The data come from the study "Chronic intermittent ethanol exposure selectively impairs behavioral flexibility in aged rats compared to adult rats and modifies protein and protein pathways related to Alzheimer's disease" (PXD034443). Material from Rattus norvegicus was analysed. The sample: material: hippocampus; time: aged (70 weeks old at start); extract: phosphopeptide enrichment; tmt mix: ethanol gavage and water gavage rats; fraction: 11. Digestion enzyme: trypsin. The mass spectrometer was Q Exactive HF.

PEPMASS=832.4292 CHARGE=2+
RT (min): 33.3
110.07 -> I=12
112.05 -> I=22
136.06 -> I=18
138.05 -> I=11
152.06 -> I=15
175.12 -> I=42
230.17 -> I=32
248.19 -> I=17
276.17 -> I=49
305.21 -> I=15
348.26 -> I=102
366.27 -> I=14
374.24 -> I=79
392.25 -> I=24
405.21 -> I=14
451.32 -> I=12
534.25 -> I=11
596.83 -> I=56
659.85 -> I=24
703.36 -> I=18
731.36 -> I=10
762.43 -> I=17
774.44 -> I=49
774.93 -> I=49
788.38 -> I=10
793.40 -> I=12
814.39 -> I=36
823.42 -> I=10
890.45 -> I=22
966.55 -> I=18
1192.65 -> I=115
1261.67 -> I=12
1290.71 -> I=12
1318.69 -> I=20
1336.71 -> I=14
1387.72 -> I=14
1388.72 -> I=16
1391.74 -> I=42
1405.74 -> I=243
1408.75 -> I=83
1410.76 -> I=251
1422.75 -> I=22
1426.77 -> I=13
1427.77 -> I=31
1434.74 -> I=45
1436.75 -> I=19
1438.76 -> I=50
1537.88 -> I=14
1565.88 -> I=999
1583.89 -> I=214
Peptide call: [+304.2071]-S[+79.9663]PEK[+304.2071]EETR (prob. 0.90)
Chemical formula: C55[13C]14H117N14[15N]4O26P
Precursor error: -2.2 ppm
Matched intensity: 11%
Bonds covered: 6 of 7
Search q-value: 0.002
From protein: Neurofilament heavy polypeptide (Nefh, P16884)
Species: Rattus norvegicus
Neutral mass: 1662.844 Da
Order taken from the database: P2-E3
Fragment matches:
- y7, 1192.65
- y7^2+, 596.83
- y2, 276.17
- y1, 175.12
- y5, 966.55
- cleaved tag, 305.21
- y3, 405.21
- b6-98, 1290.71
- y4, 534.25
- precursor-18^2+, 823.42